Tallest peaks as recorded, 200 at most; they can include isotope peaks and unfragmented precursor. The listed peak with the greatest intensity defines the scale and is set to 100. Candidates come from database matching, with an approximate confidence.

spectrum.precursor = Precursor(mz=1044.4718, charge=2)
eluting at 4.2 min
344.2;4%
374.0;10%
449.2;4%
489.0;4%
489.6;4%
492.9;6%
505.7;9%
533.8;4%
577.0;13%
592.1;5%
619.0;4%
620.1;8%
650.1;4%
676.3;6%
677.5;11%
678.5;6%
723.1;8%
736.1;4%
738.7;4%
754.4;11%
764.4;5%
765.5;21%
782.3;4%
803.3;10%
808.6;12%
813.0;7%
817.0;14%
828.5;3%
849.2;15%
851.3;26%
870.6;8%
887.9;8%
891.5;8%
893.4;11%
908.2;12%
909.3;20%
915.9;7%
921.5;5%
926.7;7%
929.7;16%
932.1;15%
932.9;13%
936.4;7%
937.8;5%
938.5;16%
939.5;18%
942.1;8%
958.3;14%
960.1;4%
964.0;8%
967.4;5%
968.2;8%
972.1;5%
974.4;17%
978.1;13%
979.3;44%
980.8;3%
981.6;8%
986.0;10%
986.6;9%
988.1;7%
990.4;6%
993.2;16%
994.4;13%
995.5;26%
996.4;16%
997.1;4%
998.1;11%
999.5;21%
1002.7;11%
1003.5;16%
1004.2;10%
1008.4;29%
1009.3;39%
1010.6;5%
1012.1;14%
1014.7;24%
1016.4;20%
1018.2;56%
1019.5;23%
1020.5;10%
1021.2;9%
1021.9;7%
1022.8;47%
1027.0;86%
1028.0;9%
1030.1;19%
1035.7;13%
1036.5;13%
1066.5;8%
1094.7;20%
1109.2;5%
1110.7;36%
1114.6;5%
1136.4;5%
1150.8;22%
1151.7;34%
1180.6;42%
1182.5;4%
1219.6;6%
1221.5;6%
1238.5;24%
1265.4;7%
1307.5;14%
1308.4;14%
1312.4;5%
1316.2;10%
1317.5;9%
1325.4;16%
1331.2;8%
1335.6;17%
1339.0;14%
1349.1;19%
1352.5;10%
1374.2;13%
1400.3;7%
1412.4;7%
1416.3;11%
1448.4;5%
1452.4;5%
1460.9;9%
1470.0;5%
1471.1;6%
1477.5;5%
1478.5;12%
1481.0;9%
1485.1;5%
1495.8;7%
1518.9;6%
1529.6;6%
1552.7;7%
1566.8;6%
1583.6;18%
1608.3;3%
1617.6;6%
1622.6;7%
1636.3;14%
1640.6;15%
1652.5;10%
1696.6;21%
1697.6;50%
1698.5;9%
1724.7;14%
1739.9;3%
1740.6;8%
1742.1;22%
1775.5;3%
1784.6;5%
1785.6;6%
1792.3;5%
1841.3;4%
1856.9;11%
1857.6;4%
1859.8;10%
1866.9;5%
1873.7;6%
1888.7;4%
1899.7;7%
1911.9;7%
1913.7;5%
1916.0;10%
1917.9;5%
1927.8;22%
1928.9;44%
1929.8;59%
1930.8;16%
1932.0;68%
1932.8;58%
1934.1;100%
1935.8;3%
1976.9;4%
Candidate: [TMTpro]-SGGGGGSSGAGGGPSC[Carbamidomethyl]GTSSSR [99%]
Elemental formula: C72[13C]7H131N27[15N]2O35S
Calculated monoisotopic mass: 2086.9259 Da
Error: +1.5 ppm
Intensity explained: 14%
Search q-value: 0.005
Protein match: Signal peptidase complex subunit 2 (Spcs2, Q9CYN2)
Location: 11-32
Residues whose order the peaks leave open: P14-S15, C16-T18
Assignments: b2 at 449.2, b5 at 620.1, b6 at 677.5, b6 iso1 at 678.5, y7 at 754.4, b7 at 764.4, b8 at 851.3, b9 at 908.2, y9 at 938.5, b10 at 979.3, y10 at 995.5, y10 iso1 at 996.4, precursor-H2O^2 at 1035.7, b11 at 1036.5, y13 at 1180.6, y15-NH3 at 1307.5, y15-NH3 iso1 at 1308.4, y20-NH3 at 1622.6, b18 at 1652.5, y21 at 1696.6, b19 at 1739.9, b21 at 1913.7

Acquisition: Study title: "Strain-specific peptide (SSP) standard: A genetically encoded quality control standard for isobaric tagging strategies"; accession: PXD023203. The sample derives from Mus musculus. Conditions of this sample: material: liver; mixed channels: liver from 8 mouse strains (129S1/SvImJ, A/J, C57BL/6J, CAST/EiJ, NOD/ShiLtJ, NZO/HlLtJ, PWK/PhJ, WSB/EiJ). Enzyme: trypsin. For these measurements the instrument was Orbitrap Eclipse and fragmentation was done by CID. Fragment masses are of low resolution, good to about 0.5 m/z.